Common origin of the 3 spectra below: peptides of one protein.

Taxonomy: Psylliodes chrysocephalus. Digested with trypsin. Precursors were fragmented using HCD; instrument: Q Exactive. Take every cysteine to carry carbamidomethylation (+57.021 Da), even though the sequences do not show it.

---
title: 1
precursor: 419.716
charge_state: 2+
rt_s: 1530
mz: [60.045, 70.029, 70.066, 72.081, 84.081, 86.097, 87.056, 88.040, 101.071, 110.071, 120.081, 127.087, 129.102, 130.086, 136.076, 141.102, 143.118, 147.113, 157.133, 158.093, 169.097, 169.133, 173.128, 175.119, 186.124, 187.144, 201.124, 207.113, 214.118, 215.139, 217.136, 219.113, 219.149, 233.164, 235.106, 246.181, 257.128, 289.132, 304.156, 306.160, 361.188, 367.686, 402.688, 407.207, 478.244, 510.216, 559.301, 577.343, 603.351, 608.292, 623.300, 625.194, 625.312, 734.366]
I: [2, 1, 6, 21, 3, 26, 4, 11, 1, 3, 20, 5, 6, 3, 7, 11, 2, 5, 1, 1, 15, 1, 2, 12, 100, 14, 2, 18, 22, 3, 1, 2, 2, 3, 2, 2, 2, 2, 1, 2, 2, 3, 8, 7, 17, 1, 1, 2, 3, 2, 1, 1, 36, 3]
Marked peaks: 175.119 is y1 +R | 306.160 is y2 +M | 407.207 is y3 +T | 478.244 is y4 +A | 625.312 is y5 +F | 214.118 is b2 +NV | 361.188 is b3 +F | 158.093 is y1-NH3 | 289.132 is y2-NH3 | 608.292 is y5-NH3 | 304.156 is y5-H2O++ | 87.056 is a1 | 186.124 is a2 | 219.113 is FA internal | 72.081 is imm(V) | 120.081 is imm(F)
Best match: NVFATMR, 0.99

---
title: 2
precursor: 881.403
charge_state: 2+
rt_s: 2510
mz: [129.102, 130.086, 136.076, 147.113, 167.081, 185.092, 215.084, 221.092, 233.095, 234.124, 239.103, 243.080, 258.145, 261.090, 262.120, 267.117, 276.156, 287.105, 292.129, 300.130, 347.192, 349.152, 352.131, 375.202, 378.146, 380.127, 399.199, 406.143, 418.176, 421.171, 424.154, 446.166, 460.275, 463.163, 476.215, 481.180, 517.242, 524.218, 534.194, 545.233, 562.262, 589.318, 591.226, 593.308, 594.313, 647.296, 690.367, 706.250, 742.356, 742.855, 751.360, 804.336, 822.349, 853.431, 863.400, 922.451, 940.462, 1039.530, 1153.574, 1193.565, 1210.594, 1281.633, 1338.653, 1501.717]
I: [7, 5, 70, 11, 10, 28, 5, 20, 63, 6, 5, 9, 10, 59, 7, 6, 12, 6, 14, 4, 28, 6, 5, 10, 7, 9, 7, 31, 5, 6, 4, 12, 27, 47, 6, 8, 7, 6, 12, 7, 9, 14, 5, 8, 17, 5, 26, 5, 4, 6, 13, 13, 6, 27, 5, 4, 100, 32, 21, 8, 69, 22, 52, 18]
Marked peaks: 147.113 is y1 +K | 276.156 is y2 +E | 347.192 is y3 +A | 460.275 is y4 +L | 589.318 is y5 +E | 690.367 is y6 +T | 853.431 is y7 +Y | 940.462 is y8 +S | 1039.530 is y9 +V | 1153.574 is y10 +N | 1210.594 is y11 +G | 1281.633 is y12 +A | 1338.653 is y13 +G | 1501.717 is y14 +Y | 751.360 is y14++ | 261.090 is b2 +EM | 424.154 is b3 +Y | 481.180 is b4 +G | 822.349 is b8 | 129.102 is y1-H2O | 130.086 is y1-NH3 | 258.145 is y2-H2O | 922.451 is y8-H2O | 1193.565 is y11-NH3 | 742.356 is y14-H2O++ | 742.855 is y14-NH3++ | 243.080 is b2-H2O | 406.143 is b3-H2O | 463.163 is b4-H2O | 591.226 is b6-H2O | 706.250 is b7-NH3 | 804.336 is b8-H2O | 233.095 is a2 | 221.092 is YG internal | 292.129 is YGA internal | 300.130 is GAGN internal | 349.152 is YGAG internal | 352.131 is MYG internal | 136.076 is imm(Y)
Best match: EMYGAGNVSYTELAEK, 0.99

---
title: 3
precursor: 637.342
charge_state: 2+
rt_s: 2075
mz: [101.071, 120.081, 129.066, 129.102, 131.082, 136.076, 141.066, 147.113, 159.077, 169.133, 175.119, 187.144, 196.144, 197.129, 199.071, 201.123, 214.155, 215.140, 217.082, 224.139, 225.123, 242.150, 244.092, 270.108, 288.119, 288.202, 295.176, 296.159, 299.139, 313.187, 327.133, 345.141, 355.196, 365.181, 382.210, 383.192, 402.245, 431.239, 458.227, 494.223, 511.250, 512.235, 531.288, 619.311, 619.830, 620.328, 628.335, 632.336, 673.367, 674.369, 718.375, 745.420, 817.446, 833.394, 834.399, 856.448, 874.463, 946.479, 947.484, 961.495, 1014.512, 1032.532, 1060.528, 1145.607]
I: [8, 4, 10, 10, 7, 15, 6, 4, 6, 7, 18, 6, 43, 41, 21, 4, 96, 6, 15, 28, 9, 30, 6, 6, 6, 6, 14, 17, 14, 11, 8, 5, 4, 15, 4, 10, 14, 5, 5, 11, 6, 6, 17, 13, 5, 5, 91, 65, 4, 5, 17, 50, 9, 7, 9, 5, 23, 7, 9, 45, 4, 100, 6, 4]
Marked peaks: 175.119 is y1 +R | 288.202 is y2 +L | 402.245 is y3 +N | 531.288 is y4 +E | 632.336 is y5 +T | 745.420 is y6 +I | 874.463 is y7 +E | 961.495 is y8 +S | 1032.532 is y9 +A | 1145.607 is y10 +I | 242.150 is b2 +QI | 313.187 is b3 +A | 856.448 is y7-H2O | 1014.512 is y9-H2O | 224.139 is b2-H2O | 225.123 is b2-NH3 | 295.176 is b3-H2O | 296.159 is b3-NH3 | 382.210 is b4-H2O | 383.192 is b4-NH3 | 511.250 is b5-H2O | 512.235 is b5-NH3 | 101.071 is a1 | 214.155 is a2 | 628.335 is precursor-H2O++ | 131.082 is AS-CO internal | 141.066 is AS-H2O internal | 159.077 is AS internal | 199.071 is SE-H2O internal | 217.082 is SE internal | 244.092 is EN internal | 270.108 is ASE-H2O internal | 288.119 is ASE internal | 345.141 is TEN internal
Best match: QIASEITENLR, 0.99
Probable second peptide in the scan: LTNEVVSDLER, 2+, precursor 637.83. Ions: 215.140 is b2 | 458.227 is b4 | 718.375 is y6 | 817.446 is y7 | 946.479 is y8 | 1060.528 is y9

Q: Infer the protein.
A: C-1-tetrahydrofolate synthase, cytoplasmic (PSYICH_LOCUS15104, A0A9P0GLG2).

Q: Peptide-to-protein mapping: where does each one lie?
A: QIASEITENLR (42-52), NVFATMR (434-440), EMYGAGNVSYTELAEK (862-877).

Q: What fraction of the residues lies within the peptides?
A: 34 of 965 residues; coverage 4%.